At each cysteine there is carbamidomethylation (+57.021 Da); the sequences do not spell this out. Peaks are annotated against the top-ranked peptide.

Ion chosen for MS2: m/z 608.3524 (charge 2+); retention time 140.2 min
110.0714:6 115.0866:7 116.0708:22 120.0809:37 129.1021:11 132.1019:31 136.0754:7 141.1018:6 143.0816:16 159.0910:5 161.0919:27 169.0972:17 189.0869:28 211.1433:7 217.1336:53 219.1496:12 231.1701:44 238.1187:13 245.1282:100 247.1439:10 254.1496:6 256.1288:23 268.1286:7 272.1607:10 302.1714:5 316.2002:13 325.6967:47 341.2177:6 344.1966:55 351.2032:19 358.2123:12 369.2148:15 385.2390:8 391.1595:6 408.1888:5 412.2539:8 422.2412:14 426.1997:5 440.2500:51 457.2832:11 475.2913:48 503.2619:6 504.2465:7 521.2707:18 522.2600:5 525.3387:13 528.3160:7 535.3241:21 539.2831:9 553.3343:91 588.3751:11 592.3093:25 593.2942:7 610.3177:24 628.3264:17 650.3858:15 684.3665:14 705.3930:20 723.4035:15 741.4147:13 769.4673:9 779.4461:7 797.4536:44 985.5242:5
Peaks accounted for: {"y1": 132.10, "y2": 231.17, "y4": 475.29, "y5": 588.38, "b2": 189.09, "b7": 628.33, "b8": 741.41, "y4-18": 457.28, "b3-18": 268.13, "b5-18": 426.20, "b6-18": 539.28, "b7-18": 610.32, "b8-18": 723.40, "a2": 161.09, "PAS-18 internal": 238.12, "ASL-18 internal": 254.15, "PAS internal": 256.13, "ASL internal": 272.16, "PFV internal": 344.20, "LPF internal": 358.21, "PASL internal": 369.21, "PASLA internal": 440.25, "PASLAL internal": 553.33, "immonium F": 120.08}
Best hit: STPASLALPFVL (confidence 90%)
Theoretical neutral mass: 1214.6911 Da | Precursor error: -0.7 ppm | Taxon: Mus musculus | Observed mass: 1214.690 Da | Residues the ladder does not order: S1-T2, P3-A7, P9-F10

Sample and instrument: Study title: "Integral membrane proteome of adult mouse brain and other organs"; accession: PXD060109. This one is from Mus musculus. Sample conditions: genotype: wild type; material: heart; extract: integral membrane fraction (carbonate-extracted); time: adult. The protease here was trypsin.